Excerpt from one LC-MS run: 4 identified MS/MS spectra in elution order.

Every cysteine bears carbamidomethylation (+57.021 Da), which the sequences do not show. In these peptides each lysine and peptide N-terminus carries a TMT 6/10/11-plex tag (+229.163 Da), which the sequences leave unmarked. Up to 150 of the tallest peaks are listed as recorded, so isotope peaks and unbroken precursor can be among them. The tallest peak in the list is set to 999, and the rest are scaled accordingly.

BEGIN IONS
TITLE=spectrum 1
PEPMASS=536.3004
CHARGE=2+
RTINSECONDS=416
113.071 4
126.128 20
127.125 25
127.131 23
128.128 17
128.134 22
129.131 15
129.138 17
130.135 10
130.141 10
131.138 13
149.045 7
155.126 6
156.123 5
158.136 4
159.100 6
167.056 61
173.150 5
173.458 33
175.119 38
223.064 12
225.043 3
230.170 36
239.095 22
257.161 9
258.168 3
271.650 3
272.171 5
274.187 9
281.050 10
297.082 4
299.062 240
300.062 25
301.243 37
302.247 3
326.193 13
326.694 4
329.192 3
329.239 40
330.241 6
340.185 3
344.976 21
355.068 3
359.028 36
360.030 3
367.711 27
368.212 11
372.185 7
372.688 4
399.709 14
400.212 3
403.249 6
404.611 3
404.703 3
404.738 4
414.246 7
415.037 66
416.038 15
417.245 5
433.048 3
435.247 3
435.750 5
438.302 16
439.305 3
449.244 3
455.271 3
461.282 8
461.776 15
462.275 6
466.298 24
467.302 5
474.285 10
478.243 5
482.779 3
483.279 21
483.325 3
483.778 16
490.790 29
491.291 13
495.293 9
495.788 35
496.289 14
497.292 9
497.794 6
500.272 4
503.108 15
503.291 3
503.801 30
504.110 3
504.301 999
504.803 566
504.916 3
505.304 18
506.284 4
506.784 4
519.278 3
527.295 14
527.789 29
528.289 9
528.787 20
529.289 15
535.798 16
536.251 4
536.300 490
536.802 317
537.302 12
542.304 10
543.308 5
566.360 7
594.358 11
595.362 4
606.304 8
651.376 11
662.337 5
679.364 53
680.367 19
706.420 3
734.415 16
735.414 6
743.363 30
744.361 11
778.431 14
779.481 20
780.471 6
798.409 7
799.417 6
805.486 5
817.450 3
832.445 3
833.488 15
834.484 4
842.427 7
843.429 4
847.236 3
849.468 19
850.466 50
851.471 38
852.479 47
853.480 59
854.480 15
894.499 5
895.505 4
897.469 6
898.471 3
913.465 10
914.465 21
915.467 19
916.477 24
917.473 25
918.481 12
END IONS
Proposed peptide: VHQGM[+15.9949]VR
Match probability: 90%
Matched intensity: 69%
Bond coverage: 6 of 6
Organism: Homo sapiens
Labelled peaks: 175.119 is y1+, 274.187 is y2+, 478.243 is y4+, 606.304 is y5+, 743.363 is y6+, 372.185 is y6++, 329.239 is b1+, 466.298 is b2+, 594.358 is b3+, 651.376 is b4+, 326.193 is b4++, 798.409 is b5+, 399.709 is b5++, 449.244 is b6++, 257.161 is y2-NH3+, 414.246 is y4-CH4SO+, 542.304 is y5-CH4SO+, 679.364 is y6-CH4SO+, 340.185 is y6-CH4SO++, 734.415 is b5-CH4SO+, 833.488 is b6-CH4SO+, 301.243 is a1+, 438.302 is a2+, 566.360 is a3+, 504.301 is precursor-CH4SO++, 527.295 is precursor-H2O++, 527.789 is precursor-NH3++, 536.300 is precursor++, 230.170 is cleaved tag, 126.128 is reporter, 127.125 is reporter, 127.131 is reporter, 128.128 is reporter, 128.134 is reporter, 129.131 is reporter, 129.138 is reporter, 130.135 is reporter, 130.141 is reporter, 131.138 is reporter, 302.247 is a1+ isotope, 326.694 is b4++ isotope, 330.241 is b1+ isotope, 372.688 is y6++ isotope, 400.212 is b5++ isotope, 439.305 is a2+ isotope, 467.302 is b2+ isotope, 504.803 is precursor-CH4SO++ isotope, 505.304 is precursor-CH4SO++ 2nd isotope, 528.289 is precursor-NH3++ isotope, 536.802 is precursor++ isotope, 537.302 is precursor++ 2nd isotope, 543.308 is y5-CH4SO+ isotope, 595.362 is b3+ isotope, 680.367 is y6-CH4SO+ isotope, 735.414 is b5-CH4SO+ isotope, 744.361 is y6+ isotope, 799.417 is b5+ isotope, 834.484 is b6-CH4SO+ isotope

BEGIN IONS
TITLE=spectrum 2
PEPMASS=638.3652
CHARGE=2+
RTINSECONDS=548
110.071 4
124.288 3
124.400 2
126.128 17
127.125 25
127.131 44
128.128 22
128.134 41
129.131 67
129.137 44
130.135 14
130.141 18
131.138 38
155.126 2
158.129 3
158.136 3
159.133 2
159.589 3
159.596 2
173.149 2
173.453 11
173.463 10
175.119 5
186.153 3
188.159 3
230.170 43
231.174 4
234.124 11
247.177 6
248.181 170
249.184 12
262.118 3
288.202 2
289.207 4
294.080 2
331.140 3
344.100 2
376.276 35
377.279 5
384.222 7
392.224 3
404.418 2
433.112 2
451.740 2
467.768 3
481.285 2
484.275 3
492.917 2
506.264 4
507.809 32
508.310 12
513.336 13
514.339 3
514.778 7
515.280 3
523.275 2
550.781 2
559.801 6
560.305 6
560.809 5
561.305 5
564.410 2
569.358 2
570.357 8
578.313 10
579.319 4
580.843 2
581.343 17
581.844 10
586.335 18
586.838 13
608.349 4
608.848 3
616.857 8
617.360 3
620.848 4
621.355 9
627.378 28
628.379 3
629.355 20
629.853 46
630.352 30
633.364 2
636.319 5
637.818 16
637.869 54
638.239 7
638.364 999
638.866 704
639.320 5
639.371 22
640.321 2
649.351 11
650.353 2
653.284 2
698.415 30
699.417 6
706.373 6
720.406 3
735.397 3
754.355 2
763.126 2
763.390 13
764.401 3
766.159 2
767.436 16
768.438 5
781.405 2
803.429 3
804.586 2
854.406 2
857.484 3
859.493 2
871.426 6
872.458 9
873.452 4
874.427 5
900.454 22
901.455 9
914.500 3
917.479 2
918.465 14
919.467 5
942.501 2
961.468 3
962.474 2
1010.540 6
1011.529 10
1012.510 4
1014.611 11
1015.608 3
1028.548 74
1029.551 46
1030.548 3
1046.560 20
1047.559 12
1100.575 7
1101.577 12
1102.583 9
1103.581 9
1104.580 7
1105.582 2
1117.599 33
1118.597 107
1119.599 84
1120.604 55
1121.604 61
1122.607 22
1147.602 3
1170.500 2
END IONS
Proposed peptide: NFSAGGHK
Match probability: 98%
Matched intensity: 67%
Bond coverage: 5 of 7
Organism: Homo sapiens
Labelled peaks: 376.276 is y1+, 513.336 is y2+, 570.357 is y3+, 627.378 is y4+, 698.415 is y5+, 578.313 is b3+, 649.351 is b4+, 706.373 is b5+, 763.390 is b6+, 900.454 is b7+, 767.436 is y6-H2O+, 384.222 is y6-H2O++, 914.500 is y7-H2O+, 621.355 is a4+, 735.397 is a6+, 872.458 is a7+, 629.355 is precursor-H2O++, 629.853 is precursor-NH3++, 638.364 is precursor++, 110.071 is immonium H, 230.170 is cleaved tag, 126.128 is reporter, 127.125 is reporter, 127.131 is reporter, 128.128 is reporter, 128.134 is reporter, 129.131 is reporter, 129.137 is reporter, 130.135 is reporter, 130.141 is reporter, 131.138 is reporter, 231.174 is cleaved tag isotope, 377.279 is y1+ isotope, 514.339 is y2+ isotope, 579.319 is b3+ isotope, 628.379 is y4+ isotope, 630.352 is precursor-NH3++ isotope, 638.866 is precursor++ isotope, 639.371 is precursor++ 2nd isotope, 650.353 is b4+ isotope, 699.417 is y5+ isotope, 768.438 is y6-H2O+ isotope, 901.455 is b7+ isotope

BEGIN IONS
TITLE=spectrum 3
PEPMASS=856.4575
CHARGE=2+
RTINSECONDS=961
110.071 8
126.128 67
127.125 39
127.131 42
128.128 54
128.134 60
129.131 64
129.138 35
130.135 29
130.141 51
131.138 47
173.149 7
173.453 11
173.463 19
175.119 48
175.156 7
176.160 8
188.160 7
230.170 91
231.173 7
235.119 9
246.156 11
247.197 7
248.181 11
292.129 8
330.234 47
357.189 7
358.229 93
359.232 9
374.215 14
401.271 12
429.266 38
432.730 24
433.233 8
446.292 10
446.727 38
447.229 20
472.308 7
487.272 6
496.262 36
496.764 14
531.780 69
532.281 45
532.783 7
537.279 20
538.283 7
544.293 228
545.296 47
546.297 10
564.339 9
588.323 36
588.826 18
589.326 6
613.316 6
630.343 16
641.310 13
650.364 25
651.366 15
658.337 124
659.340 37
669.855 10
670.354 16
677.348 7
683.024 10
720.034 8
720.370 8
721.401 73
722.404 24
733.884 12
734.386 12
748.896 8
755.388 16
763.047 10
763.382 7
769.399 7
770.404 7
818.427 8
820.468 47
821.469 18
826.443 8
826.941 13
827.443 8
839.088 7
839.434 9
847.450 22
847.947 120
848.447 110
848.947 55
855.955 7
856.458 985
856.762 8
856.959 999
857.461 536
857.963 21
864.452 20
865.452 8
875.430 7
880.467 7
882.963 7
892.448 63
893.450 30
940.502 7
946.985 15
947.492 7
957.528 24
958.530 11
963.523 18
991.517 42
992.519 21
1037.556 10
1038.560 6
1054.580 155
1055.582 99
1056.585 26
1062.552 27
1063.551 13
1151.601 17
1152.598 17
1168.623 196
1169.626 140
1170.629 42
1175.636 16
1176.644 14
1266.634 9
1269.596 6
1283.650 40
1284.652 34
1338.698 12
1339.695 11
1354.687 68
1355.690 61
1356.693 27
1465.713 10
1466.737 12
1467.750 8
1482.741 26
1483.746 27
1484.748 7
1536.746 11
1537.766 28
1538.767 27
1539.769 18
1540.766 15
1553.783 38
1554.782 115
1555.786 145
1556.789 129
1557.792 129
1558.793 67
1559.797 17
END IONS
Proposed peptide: QADNPHVALYQAR
Match probability: 99%
Matched intensity: 84%
Bond coverage: 12 of 12
Organism: Homo sapiens
Labelled peaks: 175.119 is y1+, 246.156 is y2+, 374.215 is y3+, 537.279 is y4+, 650.364 is y5+, 721.401 is y6+, 820.468 is y7+, 957.528 is y8+, 1054.580 is y9+, 1168.623 is y10+, 1283.650 is y11+, 1354.687 is y12+, 358.229 is b1+, 429.266 is b2+, 544.293 is b3+, 658.337 is b4+, 755.388 is b5+, 892.448 is b6+, 446.727 is b6++, 991.517 is b7+, 496.262 is b7++, 1062.552 is b8+, 531.780 is b8++, 1175.636 is b9+, 588.323 is b9++, 1338.698 is b10+, 669.855 is b10++, 733.884 is b11++, 769.399 is b12++, 357.189 is y3-NH3+, 940.502 is y8-NH3+, 1037.556 is y9-NH3+, 1151.601 is y10-NH3+, 1266.634 is y11-NH3+, 641.310 is b4-NH3+, 875.430 is b6-NH3+, 330.234 is a1+, 401.271 is a2+, 630.343 is a4+, 864.452 is a6+, 963.523 is a7+, 847.450 is precursor-H2O++, 847.947 is precursor-NH3++, 856.458 is precursor++, 235.119 is int PH, 292.129 is int YQ, 110.071 is immonium H, 230.170 is cleaved tag, 126.128 is reporter, 127.125 is reporter, 127.131 is reporter, 128.128 is reporter, 128.134 is reporter, 129.131 is reporter, 129.138 is reporter, 130.135 is reporter, 130.141 is reporter, 131.138 is reporter, 231.173 is cleaved tag isotope, 359.232 is b1+ isotope, 447.229 is b6++ isotope, 496.764 is b7++ isotope, 532.281 is b8++ isotope, 532.783 is b8++ 2nd isotope, 538.283 is y4+ isotope, 545.296 is b3+ isotope, 546.297 is b3+ 2nd isotope, 588.826 is b9++ isotope, 589.326 is b9++ 2nd isotope, 651.366 is y5+ isotope, 659.340 is b4+ isotope, 670.354 is b10++ isotope, 722.404 is y6+ isotope, 734.386 is b11++ isotope, 821.469 is y7+ isotope, 848.447 is precursor-NH3++ isotope, 848.947 is precursor-NH3++ 2nd isotope, 856.959 is precursor++ isotope, 857.461 is precursor++ 2nd isotope, 857.963 is precursor++ 3rd isotope, 865.452 is a6+ isotope, 893.450 is b6+ isotope, 958.530 is y8+ isotope, 992.519 is b7+ isotope, 1038.560 is y9-NH3+ isotope, 1055.582 is y9+ isotope, 1056.585 is y9+ 2nd isotope, 1063.551 is b8+ isotope, 1152.598 is y10-NH3+ isotope, 1169.626 is y10+ isotope, 1170.629 is y10+ 2nd isotope, 1176.644 is b9+ isotope, 1284.652 is y11+ isotope, 1339.695 is b10+ isotope, 1355.690 is y12+ isotope, 1356.693 is y12+ 2nd isotope

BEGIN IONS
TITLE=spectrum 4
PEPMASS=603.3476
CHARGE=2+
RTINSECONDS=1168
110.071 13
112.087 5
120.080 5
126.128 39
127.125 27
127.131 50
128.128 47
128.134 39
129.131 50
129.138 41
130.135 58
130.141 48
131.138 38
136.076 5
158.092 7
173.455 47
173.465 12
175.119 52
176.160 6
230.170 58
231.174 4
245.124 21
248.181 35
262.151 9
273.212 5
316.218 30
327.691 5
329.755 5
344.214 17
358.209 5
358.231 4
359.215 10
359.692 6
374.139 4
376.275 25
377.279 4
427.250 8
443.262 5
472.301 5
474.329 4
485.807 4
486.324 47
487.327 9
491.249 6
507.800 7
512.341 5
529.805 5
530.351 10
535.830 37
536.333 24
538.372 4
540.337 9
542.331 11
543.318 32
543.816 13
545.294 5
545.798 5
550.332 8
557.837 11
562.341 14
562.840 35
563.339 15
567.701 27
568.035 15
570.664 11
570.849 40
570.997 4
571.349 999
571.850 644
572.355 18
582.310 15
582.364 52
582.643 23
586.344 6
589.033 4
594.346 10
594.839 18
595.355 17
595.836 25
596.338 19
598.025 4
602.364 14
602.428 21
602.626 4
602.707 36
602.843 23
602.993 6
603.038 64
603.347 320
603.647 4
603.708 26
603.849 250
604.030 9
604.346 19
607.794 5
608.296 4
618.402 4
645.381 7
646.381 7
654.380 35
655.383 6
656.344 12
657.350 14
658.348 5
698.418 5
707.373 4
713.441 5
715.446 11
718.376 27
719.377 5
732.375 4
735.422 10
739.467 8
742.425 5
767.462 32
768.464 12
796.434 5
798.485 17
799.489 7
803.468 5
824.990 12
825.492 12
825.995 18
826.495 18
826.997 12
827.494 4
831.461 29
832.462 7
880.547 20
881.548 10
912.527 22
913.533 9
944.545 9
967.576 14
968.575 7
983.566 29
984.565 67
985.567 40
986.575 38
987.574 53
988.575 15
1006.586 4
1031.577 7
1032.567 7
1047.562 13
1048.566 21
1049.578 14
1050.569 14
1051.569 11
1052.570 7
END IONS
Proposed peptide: NM[+15.9949]INIISR
Match probability: 90%
Matched intensity: 68%
Bond coverage: 6 of 7
Organism: Homo sapiens
Labelled peaks: 175.119 is y1+, 262.151 is y2+, 715.446 is y6+, 358.231 is y6++, 344.214 is b1+, 491.249 is b2+, 718.376 is b4+, 831.461 is b5+, 944.545 is b6+, 1031.577 is b7+, 158.092 is y1-NH3+, 245.124 is y2-NH3+, 358.209 is y3-NH3+, 698.418 is y6-NH3+, 798.485 is y7-CH4SO+, 427.250 is b2-CH4SO+, 540.337 is b3-CH4SO+, 654.380 is b4-CH4SO+, 767.462 is b5-CH4SO+, 880.547 is b6-CH4SO+, 967.576 is b7-CH4SO+, 316.218 is a1+, 803.468 is a5+, 571.349 is precursor-CH4SO++, 594.346 is precursor-H2O++, 594.839 is precursor-NH3++, 603.347 is precursor++, 112.087 is immonium R-NH3, 230.170 is cleaved tag, 126.128 is reporter, 127.125 is reporter, 127.131 is reporter, 128.128 is reporter, 128.134 is reporter, 129.131 is reporter, 129.138 is reporter, 130.135 is reporter, 130.141 is reporter, 131.138 is reporter, 231.174 is cleaved tag isotope, 571.850 is precursor-CH4SO++ isotope, 572.355 is precursor-CH4SO++ 2nd isotope, 603.849 is precursor++ isotope, 604.346 is precursor++ 2nd isotope, 655.383 is b4-CH4SO+ isotope, 719.377 is b4+ isotope, 768.464 is b5-CH4SO+ isotope, 799.489 is y7-CH4SO+ isotope, 832.462 is b5+ isotope, 881.548 is b6-CH4SO+ isotope, 968.575 is b7-CH4SO+ isotope

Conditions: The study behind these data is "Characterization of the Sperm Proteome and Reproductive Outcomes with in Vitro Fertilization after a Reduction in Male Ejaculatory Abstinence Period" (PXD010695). The biological source of the sample is Homo sapiens. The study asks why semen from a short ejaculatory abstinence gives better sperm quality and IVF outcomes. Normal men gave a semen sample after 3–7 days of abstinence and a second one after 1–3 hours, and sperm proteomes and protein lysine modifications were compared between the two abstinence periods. Sample details: material: sperm from semen; clinical group: normal. Protease used: trypsin. The peptide ions were fragmented by HCD; the mass spectrometer was Orbitrap Fusion.